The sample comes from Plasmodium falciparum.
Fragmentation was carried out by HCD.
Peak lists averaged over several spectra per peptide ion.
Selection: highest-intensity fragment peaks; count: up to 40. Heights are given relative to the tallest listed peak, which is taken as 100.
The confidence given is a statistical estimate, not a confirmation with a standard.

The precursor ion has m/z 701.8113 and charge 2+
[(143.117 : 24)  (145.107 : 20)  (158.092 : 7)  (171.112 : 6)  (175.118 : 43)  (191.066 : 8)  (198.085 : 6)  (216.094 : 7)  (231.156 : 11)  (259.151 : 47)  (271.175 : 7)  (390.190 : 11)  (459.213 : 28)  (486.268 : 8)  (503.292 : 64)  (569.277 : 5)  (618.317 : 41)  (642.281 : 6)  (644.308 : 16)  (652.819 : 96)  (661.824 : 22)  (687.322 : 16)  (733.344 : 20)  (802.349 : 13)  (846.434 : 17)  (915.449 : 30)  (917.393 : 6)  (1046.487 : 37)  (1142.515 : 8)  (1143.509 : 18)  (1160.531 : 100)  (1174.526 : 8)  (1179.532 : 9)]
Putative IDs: {"(+144.10)-NMS(+79.97)IDDNTIR": "very strong, 99%"}
Modified residues: an iTRAQ 4-plex tag on the N-terminus and phosphorylation on S3
Formula: C50[13C]3H92N16[15N]O23PS
Protein: Uncharacterized protein MAL13P1.304 (MAL13P1.304, Q8ID94)
Residues: 818-827
Marked peaks: y1 at 175.118, y4 at 503.292, y5 at 618.317, y6 at 733.344, y7 at 846.434, b1 at 259.151, b2 at 390.190, y1-NH3 at 158.092, y2-NH3 at 271.175, y4-NH3 at 486.268, y8-H3PO4 at 915.449, y9-H3PO4 at 1046.487, b3-H3PO4 at 459.213, b5-H3PO4 at 687.322, b6-H3PO4 at 802.349, a1 at 231.156, precursor-H3PO4²⁺ at 652.819, internal NT-H2O at 198.085, internal NT at 216.094, intact tag at 145.107